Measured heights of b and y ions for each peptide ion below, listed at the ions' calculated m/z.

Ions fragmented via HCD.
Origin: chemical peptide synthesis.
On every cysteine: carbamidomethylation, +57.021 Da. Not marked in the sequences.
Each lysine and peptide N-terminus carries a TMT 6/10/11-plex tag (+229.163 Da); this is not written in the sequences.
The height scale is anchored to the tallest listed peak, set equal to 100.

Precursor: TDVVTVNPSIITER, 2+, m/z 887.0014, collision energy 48
175.119|33 y1
304.162|5 y2
331.218|14 b1
405.209|5 y3
446.245|100 b2
518.293|3 y4
545.313|31 b3
631.377|3 y5
644.382|28 b4
718.409|2 y6
745.429|20 b5
815.462|8 y7
844.498|8 b6
929.505|3 y8
958.541|8 b7
1129.621|2 y10
1228.690|2 y11
1327.758|3 y12

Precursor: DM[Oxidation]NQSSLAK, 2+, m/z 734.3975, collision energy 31
345.197|75 b1
376.276|100 y1
447.313|81 y2
492.233|20 b2
560.397|35 y3
606.275|16 b3
647.429|42 y4
821.366|29 b5
862.520|37 y6
976.562|20 y7
1021.482|47 b7
1092.519|60 b8
1123.598|47 y8

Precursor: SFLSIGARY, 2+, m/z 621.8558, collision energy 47
182.081|5 y1
317.202|56 b1
338.182|6 y2
409.219|4 y3
464.271|90 b2
466.241|9 y4
531.319|3 b8++
577.355|82 b3
579.325|5 y5
664.387|100 b4
666.357|11 y6
777.471|8 b5
779.441|6 y7
834.492|22 b6
926.509|13 y8

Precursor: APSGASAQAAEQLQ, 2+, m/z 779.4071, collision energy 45
147.076|99 y1
260.160|27 y2
301.207|95 b1
398.260|6 b2
485.292|20 b3
542.314|53 b4
613.351|91 b5
700.383|100 b6
771.420|69 b7
899.478|48 b8
970.516|13 b9
1041.553|6 b10